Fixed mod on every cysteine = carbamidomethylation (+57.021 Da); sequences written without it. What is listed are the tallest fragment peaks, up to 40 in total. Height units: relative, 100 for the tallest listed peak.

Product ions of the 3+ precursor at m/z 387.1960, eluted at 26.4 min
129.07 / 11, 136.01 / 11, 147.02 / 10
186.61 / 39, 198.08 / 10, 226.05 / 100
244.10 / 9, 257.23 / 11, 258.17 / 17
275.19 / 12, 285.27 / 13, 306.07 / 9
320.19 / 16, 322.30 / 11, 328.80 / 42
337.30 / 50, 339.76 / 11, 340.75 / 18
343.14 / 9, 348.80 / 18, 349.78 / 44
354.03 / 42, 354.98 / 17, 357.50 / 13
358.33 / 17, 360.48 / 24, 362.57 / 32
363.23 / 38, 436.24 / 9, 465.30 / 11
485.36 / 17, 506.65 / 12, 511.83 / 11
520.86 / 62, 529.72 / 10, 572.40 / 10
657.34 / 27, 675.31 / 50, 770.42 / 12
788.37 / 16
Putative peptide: [Formyl]-TTHYGSLPQK
Estimated probability: 35%
Alternatives: TT[Formyl]HYGSLPQK 30%; T[Formyl]THYGSLPQK 10%; TTHYGS[Formyl]LPQK 10%
Too few site-determining ions to place the modification firmly.
Precursor neutral mass: 1158.566 Da
Peaks accounted for for the first candidate: 136.01 = imm. Y, 147.02 = y1, 186.61 = y3²⁺, 257.23 = y2-H2O or b4-H2O²⁺, 258.17 = y2-NH3, 275.19 = y2, 465.30 = y8²⁺, 485.36 = y4, 572.40 = y5, 675.31 = b6, 788.37 = b7

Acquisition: The study covers Mus musculus and Rattus norvegicus. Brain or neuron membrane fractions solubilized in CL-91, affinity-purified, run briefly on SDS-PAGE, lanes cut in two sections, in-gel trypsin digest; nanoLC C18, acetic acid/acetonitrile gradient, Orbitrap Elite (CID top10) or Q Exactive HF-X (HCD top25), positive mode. The sample: material: brain membrane fraction; treatment: affinity purification with anti-GBRA1; method: Orbitrap Elite, CID top10. The sample was digested using trypsin. Precursors were fragmented using CID. Fragments were measured at unit resolution, so match them within 0.5 m/z.